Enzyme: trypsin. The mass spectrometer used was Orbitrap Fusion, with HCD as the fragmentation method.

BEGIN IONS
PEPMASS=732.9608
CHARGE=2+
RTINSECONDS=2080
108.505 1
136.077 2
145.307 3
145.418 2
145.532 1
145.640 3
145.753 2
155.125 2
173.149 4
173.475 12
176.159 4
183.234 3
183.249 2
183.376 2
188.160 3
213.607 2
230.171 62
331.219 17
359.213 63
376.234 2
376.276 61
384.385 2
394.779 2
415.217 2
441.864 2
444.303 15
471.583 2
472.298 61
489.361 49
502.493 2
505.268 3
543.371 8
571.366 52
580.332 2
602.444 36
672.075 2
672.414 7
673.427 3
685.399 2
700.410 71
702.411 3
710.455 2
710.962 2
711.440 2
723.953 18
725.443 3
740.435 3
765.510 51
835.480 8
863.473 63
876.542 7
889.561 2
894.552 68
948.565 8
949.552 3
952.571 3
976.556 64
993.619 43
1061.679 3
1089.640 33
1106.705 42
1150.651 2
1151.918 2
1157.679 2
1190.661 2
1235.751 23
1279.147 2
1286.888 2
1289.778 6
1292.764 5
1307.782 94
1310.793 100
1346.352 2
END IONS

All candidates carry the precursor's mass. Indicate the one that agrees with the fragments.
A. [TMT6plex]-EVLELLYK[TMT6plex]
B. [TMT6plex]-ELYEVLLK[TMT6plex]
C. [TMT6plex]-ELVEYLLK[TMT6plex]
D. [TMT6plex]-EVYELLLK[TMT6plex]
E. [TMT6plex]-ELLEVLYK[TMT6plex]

Pick C, [TMT6plex]-ELVEYLLK[TMT6plex]. b and y ions that find a matching peak: 8 for A, 10 for B, 14 for C, 8 for D and 6 for E.

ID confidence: very high
Annotation:
  700.410 b4
  894.552 y5
  976.556 b6
  863.473 b5
  359.213 b1
  230.171 tag ion
  376.276 y1
  472.298 b2
  571.366 b3
  765.510 y4
  489.361 y2
  993.619 y6
  1106.705 y7
  602.444 y3
  1089.640 b7
  723.953 parent-H2O 2+
  331.219 a1
  444.303 a2
  948.565 a6
  835.480 a5
  543.371 a3
  672.414 a4
  876.542 y5-H2O
  505.268 internal LVEY
  136.077 imm(Y)